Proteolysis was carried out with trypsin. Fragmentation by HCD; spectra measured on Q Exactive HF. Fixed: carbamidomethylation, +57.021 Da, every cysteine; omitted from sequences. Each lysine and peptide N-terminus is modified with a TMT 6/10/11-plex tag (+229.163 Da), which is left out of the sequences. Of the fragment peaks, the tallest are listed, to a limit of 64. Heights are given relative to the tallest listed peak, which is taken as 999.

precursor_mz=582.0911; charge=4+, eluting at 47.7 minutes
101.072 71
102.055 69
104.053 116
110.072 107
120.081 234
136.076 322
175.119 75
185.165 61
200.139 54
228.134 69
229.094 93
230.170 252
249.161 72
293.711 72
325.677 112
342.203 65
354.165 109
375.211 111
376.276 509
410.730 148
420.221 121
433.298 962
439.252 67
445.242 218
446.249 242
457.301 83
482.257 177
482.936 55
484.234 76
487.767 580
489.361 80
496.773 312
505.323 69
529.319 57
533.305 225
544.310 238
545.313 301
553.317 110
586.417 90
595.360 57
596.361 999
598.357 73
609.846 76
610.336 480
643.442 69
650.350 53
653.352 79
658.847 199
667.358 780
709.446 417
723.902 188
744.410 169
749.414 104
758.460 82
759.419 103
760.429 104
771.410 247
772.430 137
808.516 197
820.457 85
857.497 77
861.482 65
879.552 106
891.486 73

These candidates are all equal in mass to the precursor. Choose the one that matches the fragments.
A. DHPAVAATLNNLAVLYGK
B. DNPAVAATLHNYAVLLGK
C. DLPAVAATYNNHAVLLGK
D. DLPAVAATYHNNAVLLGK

Answer: A
How many b and y ions does each candidate match? 21 for A, 4 for B, 2 for C and 2 for D.

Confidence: 99%
Peak labels:
mz,ion
110.072,imm H
136.076,imm Y
200.139,internal LN-CO
228.134,internal LN
229.094,internal NN
230.170,whole tag
325.677,b4^2
375.211,b5^2
376.276,y1
410.730,b6^2
433.298,y2
446.249,b7^2
482.257,b2
487.767,b8-H2O^2
496.773,b8^2
544.310,b9-H2O^2
553.317,b9^2
596.361,y3
610.336,b10^2
650.350,b4
658.847,b11-NH3^2
667.358,b11^2
709.446,y4
723.902,b12^2
749.414,b5
759.419,b13^2
808.516,y5
820.457,b6
879.552,y6
891.486,b7